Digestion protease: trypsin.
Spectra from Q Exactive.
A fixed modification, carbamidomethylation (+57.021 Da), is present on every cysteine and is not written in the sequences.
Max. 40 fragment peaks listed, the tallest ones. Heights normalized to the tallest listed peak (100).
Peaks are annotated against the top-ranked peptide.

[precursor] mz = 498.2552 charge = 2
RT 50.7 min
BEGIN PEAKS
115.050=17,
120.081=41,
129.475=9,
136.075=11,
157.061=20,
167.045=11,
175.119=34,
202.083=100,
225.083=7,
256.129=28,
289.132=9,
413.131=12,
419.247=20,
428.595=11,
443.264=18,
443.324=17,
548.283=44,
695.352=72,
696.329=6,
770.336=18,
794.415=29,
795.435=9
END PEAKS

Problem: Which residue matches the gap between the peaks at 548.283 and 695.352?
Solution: The difference is 147.069, which corresponds to phenylalanine (F), residue mass 147.068.

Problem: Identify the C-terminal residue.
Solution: Arginine, i.e. R.

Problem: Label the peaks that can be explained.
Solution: 175.119 [y1], 419.247 [y3], 548.283 [y4], 695.352 [y5], 794.415 [y6], 202.083 [b2], 289.132 [y2-NH3], 120.081 [Imm-F]

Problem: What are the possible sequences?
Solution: SNVFEIMR (prob. 99%)